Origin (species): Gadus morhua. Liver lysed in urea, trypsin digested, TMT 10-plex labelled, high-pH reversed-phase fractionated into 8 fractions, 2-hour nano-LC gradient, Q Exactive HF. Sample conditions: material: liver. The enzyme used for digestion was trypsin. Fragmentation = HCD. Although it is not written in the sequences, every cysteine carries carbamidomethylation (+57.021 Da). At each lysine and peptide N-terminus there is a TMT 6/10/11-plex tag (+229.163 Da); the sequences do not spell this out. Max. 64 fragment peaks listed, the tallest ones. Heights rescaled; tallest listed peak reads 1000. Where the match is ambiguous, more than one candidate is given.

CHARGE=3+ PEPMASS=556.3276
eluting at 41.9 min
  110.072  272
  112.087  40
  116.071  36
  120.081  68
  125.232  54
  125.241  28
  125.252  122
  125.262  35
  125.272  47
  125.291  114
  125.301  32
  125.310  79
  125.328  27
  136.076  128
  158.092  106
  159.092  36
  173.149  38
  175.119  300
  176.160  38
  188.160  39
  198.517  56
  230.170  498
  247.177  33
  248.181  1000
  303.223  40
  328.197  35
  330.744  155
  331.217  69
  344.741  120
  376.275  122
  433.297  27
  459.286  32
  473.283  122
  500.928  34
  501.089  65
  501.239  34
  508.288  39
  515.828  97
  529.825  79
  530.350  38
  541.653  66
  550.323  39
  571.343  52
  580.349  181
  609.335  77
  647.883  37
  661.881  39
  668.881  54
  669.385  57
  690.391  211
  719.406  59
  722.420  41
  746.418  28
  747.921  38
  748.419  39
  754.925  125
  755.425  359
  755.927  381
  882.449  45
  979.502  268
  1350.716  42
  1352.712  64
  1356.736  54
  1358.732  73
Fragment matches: {"175.119": "y1 +R", "508.288": "y4 +YGL", "609.335": "y5 +T", "722.420": "y6 +I", "882.449": "y7 +C", "979.502": "y8 +P", "668.881": "y9++ +K", "331.217": "b1 +T", "344.741": "b2++ +K", "473.283": "b4++ +PC", "529.825": "b5++ +I", "580.349": "b6++ +T", "661.881": "b7++ +Y", "690.391": "b8++ +G", "158.092": "y1-NH3", "328.197": "y3-NH3", "571.343": "b6-H2O++", "303.223": "a1", "550.323": "precursor-H2O+++", "112.087": "Imm-R-NH3", "136.076": "Imm-Y", "230.170": "whole tag", "669.385": "y9++ iso1"}
Best match: TKPCITYGLR
Confidence: confident, 99%
Mods: only the fixed ones
Monoisotopic mass: 1665.9642 Da
Error: -1.9 ppm
Source protein: Cytosolic non-specific dipeptidase (LOC115536314, A0A8C5C169)
Residues: 263-272
Observed mass: 1665.961 Da
Order not shown by the fragments: none